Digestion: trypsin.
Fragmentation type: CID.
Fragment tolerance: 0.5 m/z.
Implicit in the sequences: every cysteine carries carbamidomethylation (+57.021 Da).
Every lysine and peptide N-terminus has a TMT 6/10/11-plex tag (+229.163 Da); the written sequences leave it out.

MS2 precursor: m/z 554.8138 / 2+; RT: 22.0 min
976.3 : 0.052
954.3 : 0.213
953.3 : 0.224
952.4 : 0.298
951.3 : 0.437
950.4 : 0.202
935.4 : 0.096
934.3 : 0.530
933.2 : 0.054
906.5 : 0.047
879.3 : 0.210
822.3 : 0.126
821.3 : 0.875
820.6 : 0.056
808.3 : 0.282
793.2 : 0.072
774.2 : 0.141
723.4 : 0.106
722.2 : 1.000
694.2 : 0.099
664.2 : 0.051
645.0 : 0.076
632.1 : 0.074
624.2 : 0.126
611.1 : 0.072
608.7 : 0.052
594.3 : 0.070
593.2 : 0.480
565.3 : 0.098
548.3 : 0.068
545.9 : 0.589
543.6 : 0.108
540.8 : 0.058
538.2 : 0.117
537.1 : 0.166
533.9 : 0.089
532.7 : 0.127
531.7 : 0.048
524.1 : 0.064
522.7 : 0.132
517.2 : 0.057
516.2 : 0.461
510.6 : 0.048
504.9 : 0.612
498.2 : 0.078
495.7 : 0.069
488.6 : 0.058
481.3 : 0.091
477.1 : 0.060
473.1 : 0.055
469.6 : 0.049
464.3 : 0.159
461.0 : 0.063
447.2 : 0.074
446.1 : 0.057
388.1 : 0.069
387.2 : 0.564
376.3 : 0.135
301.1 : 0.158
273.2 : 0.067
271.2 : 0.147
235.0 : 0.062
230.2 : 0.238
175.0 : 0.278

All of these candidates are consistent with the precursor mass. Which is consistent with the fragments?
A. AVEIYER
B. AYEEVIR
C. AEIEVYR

B, that is, AYEEVIR.

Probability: 99%
Fragment assignments:
y1 175.0
y3 387.2
y4 516.2
y6 808.3
b1 301.1
b3 593.2
b4 722.2
b5 821.3
b6 934.3
y4-H2O 498.2
b2-H2O 446.1
a1 273.2
a3 565.3
a4 694.2
a6 906.5
parent-H2O 2+ 545.9
y3 iso1 388.1
y4 iso1 517.2
b3 iso1 594.3
b4 iso1 723.4
b5 iso1 822.3
b6 iso1 935.4